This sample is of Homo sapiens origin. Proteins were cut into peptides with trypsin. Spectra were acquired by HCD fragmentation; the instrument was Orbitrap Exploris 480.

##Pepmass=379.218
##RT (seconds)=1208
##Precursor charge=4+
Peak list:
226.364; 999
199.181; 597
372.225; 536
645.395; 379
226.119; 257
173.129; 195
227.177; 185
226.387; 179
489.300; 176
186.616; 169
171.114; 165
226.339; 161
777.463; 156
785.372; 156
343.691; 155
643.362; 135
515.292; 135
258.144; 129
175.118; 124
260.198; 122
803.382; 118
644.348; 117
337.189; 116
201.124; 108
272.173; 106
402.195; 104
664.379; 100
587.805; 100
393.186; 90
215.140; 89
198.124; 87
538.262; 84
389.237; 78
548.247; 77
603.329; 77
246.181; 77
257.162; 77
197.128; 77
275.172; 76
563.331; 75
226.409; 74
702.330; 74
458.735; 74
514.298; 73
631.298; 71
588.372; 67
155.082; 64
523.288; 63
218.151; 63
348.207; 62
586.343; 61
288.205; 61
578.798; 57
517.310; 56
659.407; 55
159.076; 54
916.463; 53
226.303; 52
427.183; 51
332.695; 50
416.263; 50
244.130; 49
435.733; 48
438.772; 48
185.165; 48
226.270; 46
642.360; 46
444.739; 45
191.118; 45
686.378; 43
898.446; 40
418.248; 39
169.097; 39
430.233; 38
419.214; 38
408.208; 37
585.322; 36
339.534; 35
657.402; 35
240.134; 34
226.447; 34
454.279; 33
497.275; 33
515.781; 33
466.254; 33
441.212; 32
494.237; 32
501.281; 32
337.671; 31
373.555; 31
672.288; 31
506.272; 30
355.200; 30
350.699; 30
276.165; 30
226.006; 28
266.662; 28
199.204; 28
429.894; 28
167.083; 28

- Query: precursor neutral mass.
  It comes to 1512.843 Da, via (m/z − 1.00728) × 4.

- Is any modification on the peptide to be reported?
  No, there is none to report.

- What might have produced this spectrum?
  LILENHHATIPQK
Match probability: 0.99

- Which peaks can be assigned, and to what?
  186.616 is y3++, 199.181 is a2, 227.177 is b2, 257.162 is y2-H2O, 258.144 is y2-NH3, 275.172 is y2, 355.200 is y3-NH3, 372.225 is y3, 429.894 is y11+++, 466.254 is y8++, 494.237 is internal LENH, 506.272 is b9-H2O++, 523.288 is y9++, 578.798 is y10-H2O++, 587.805 is y10++, 644.348 is y11++, 657.402 is y6

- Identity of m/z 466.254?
  The peak at m/z 466.254 comes from y8++, that is, the last 8 residues (HHATIPQK), charge 2+.

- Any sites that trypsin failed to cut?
  There are none.

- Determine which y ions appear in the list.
  y2, y3, y6, y8, y9, y10 and y11.

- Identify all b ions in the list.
  b2.